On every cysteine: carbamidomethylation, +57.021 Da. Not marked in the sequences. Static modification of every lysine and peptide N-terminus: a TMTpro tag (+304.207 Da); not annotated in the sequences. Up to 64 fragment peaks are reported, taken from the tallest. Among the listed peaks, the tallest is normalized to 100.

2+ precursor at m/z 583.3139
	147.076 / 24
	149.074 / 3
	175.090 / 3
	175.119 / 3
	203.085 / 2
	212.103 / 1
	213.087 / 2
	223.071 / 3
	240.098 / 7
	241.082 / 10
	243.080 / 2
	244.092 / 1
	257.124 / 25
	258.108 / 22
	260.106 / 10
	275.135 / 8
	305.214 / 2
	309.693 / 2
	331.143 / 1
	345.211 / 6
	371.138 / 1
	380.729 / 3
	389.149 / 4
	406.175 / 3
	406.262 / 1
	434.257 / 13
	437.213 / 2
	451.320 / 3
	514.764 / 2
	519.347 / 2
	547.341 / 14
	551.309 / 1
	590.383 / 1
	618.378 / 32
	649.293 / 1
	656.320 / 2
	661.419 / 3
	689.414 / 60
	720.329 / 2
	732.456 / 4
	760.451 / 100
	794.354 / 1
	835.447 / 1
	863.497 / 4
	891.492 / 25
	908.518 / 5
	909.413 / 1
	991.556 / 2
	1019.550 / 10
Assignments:
| m/z | ion |
|---|---|
| 147.076 | y1 +Q |
| 275.135 | y2 +Q |
| 406.175 | y3 +M |
| 434.257 | b1 +E |
| 547.341 | b2 +I |
| 618.378 | b3 +A |
| 689.414 | b4 +A |
| 760.451 | b5 +A |
| 891.492 | b6 +M |
| 1019.550 | b7 +Q |
| 257.124 | y2-H2O |
| 258.108 | y2-NH3 |
| 389.149 | y3-NH3 |
| 406.262 | a1 |
| 519.347 | a2 |
| 590.383 | a3 |
| 661.419 | a4 |
| 732.456 | a5 |
| 863.497 | a6 |
| 991.556 | a7 |
| 175.090 | int(AM-CO) |
| 203.085 | int(AM) |
| 260.106 | int(MQ) |
| 331.143 | int(AMQ) |
| 305.214 | whole tag |
Rank 1: EIAAAMQQ (almost certain)
Mods: only the fixed ones; Monoisotopic mass: 1164.6133 Da; Error: -0.1 ppm; Bonds covered: 7 of 7; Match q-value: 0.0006; Source protein: E3 ubiquitin-protein ligase LRSAM1 (Lrsam1, Q80ZI6); Taxon: Mus musculus; Observed mass: 1164.613 Da; Specificity: one end was not made by the enzyme; Order not fixed by the main ion series: none

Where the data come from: The origin of the sample is Mus musculus. Recorded for this sample: extract: streptavidin-enriched biotinylated proteins; fraction: fraction 3. Protein cleavage by trypsin. Precursors were fragmented using HCD.